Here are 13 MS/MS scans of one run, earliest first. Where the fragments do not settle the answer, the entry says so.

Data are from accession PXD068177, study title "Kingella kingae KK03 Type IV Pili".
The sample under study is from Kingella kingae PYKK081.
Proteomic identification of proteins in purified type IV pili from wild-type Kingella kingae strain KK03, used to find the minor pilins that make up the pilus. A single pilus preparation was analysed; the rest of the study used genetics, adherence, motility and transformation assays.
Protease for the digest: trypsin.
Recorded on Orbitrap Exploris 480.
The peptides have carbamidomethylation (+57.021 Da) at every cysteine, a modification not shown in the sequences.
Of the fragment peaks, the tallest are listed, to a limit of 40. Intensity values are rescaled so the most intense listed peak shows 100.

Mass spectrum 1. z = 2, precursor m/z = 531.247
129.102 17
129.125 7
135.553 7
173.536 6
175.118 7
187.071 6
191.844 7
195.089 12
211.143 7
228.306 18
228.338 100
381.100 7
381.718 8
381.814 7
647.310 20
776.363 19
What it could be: {"ADVEQETNR": 0.90}
Fragment matches: 647.310 = y5, 776.363 = y6, 175.118 = y1, 187.071 = b2

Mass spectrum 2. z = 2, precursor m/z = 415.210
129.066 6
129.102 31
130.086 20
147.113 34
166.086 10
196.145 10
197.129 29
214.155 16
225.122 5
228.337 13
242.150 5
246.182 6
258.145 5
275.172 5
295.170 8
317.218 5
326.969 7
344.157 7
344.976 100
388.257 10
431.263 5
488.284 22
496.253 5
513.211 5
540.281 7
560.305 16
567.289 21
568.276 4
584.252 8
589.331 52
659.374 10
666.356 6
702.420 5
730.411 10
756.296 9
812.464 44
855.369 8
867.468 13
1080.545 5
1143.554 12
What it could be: no reliable match

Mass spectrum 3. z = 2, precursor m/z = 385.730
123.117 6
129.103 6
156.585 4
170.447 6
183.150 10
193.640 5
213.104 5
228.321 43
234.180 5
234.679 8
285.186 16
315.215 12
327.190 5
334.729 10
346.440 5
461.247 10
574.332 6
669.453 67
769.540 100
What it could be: {"VPLTANR": 0.75}
Fragment matches: 461.247 = y4, 574.332 = y5, 327.190 = y6-H2O(2+)

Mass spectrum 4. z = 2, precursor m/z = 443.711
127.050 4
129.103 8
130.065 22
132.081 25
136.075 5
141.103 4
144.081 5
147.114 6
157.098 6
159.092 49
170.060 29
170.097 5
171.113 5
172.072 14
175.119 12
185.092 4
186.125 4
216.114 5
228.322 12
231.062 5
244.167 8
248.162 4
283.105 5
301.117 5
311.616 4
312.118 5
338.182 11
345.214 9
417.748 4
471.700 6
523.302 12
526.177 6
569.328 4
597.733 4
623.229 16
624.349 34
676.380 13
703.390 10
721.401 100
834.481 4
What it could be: {"DDSPDLPK": 0.60}
Fragment matches: 129.103 = y1-H2O, 244.167 = y2, 147.114 = y1, 231.062 = b2, 569.328 = y5

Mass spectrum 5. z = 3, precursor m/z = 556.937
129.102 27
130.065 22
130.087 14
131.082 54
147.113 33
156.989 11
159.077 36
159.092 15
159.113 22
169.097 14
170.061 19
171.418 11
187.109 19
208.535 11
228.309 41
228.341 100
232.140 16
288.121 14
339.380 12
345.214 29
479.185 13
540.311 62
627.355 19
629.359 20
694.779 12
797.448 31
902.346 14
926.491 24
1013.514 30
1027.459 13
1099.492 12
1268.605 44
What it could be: {"SAELLGAHNDFTHEK": 0.85}
Fragment matches: 131.082 = a2, 1268.605 = y11, 159.077 = b2, 147.113 = y1, 129.102 = y1-H2O, 288.121 = b3, 130.087 = y1-NH3, 1027.459 = y8

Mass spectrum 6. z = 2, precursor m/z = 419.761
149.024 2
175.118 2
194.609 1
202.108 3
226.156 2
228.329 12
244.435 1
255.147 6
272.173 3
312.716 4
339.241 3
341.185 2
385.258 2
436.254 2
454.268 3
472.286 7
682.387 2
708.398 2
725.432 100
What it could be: unknown

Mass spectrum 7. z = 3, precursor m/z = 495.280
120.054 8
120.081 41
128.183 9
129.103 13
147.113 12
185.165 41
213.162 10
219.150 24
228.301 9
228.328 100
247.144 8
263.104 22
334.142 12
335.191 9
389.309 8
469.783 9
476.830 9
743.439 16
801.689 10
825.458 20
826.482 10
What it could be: {"LVFDALGVHNISAK": 0.90}
Fragment matches: 120.081 = imm. F, 185.165 = a2, 825.458 = y8, 129.103 = y1-H2O, 147.113 = y1, 334.142 = internal-FDA, 213.162 = b2, 335.191 = y6(2+), 469.783 = y9(2+)

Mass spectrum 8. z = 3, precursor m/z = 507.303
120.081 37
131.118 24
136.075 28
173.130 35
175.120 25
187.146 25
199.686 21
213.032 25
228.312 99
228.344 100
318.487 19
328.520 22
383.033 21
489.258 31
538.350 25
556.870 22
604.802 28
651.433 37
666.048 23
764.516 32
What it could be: {"IQAAESGVIILLHR": 0.90}
Fragment matches: 651.433 = y5, 764.516 = y6, 538.350 = y4, 175.120 = y1

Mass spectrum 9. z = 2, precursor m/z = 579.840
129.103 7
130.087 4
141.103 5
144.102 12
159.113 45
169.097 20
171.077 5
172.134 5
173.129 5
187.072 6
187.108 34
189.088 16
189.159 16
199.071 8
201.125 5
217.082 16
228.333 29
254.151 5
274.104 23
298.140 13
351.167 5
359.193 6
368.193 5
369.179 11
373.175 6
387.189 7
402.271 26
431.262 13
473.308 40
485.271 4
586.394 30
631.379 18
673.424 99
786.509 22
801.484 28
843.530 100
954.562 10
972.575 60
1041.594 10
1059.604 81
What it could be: no confident match

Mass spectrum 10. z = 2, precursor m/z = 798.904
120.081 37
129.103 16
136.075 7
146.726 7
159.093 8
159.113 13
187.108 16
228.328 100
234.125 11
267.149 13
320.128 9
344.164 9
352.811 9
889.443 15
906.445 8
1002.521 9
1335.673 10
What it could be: {"NFYAVLASEELGQR": 0.60}
Fragment matches: 120.081 = imm. F, 889.443 = y8, 234.125 = a2, 1335.673 = y12, 1002.521 = y9, 136.075 = imm. Y

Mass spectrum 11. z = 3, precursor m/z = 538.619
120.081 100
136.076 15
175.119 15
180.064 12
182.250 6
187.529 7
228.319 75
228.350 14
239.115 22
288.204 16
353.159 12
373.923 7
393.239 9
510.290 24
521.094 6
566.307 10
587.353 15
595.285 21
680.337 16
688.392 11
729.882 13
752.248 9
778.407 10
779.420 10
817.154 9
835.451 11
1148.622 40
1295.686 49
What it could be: {"GRDVLFFVDNIYR": 0.65}
Fragment matches: 120.081 = imm. F, 680.337 = y5, 175.119 = y1, 136.076 = imm. Y, 835.451 = b7, 779.420 = y6
Probable second peptide in the scan: THNLEPYFESFINNLRR (4+), giving 239.115 = b2, 353.159 = b3, 595.285 = b5, 1148.622 = y9, 1295.686 = y10

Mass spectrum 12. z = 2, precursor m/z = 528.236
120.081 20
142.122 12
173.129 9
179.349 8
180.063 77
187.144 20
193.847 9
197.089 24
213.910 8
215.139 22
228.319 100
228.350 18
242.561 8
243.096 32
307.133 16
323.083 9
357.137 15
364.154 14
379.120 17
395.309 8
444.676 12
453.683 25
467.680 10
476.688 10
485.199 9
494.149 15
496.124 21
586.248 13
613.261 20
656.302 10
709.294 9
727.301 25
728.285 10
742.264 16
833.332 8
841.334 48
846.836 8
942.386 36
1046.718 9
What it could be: unidentified

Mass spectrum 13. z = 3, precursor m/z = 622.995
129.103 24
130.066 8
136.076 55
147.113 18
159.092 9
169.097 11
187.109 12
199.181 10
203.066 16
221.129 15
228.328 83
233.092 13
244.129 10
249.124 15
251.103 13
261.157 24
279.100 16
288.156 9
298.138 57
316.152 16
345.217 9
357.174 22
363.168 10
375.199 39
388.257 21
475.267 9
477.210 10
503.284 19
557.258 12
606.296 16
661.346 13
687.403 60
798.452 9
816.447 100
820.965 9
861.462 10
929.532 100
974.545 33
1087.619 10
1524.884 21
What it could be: {"VDEAVEHILSIWQTAR": 0.85}
Fragment matches: 974.545 = y8, 316.152 = a3, 661.346 = y5, 187.109 = a2, 861.462 = y7, 1087.619 = y9, 159.092 = imm. W, 475.267 = y4